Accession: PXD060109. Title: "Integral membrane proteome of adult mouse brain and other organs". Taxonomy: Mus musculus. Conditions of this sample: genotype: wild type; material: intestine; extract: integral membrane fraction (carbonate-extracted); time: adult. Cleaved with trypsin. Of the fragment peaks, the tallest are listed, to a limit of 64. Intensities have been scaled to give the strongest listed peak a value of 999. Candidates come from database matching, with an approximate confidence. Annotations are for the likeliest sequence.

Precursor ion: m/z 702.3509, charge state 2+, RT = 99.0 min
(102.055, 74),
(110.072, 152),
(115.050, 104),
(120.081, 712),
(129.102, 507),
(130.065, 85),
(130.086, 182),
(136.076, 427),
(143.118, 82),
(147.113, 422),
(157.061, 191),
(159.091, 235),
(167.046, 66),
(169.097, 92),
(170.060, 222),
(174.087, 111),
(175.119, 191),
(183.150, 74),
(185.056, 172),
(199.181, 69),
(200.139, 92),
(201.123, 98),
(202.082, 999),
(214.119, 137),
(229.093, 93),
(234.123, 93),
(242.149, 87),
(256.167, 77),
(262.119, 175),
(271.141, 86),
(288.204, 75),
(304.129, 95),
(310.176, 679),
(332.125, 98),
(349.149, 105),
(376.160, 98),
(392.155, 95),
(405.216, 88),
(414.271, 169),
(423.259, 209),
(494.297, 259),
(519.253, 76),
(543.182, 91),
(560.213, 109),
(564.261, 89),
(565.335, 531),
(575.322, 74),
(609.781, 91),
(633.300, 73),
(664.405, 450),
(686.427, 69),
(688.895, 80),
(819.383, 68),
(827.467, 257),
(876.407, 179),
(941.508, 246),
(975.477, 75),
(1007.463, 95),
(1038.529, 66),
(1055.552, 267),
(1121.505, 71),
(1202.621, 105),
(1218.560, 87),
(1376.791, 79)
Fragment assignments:
147.113 y_1 +K
310.176 y_2 +Y
423.259 y_3 +I
494.297 y_4 +A
565.335 y_5 +A
664.405 y_6 +V
827.467 y_7 +Y
941.508 y_8 +N
1055.552 y_9 +N
1202.621 y_10 +F
202.082 b_2 +SN
349.149 b_3 +F
129.102 y_1-H2O
130.086 y_1-NH3
1038.529 y_9-NH3
185.056 b_2-NH3
332.125 b_3-NH3
560.213 b_5-NH3
174.087 a_2
229.093 internal-NN
234.123 internal-NF-CO
242.149 internal-VAA
256.167 internal-AAI
262.119 internal-NF
376.160 internal-NFN
392.155 internal-NNY
405.216 internal-YVAA
120.081 imm(F)
136.076 imm(Y)
Sequence: SNFNNYVAAIYK [99%]
Formula: C65H94N16O19
Monoisotopic mass: 1402.6881 Da
Precursor error: -0.6 ppm
Bond coverage: 10 of 11
From protein: Phospholipid phosphatase 2 (Plpp2, Q9DAX2)
Protein positions: 86-97
Taxon: Mus musculus
Precursor neutral mass: 1402.687 Da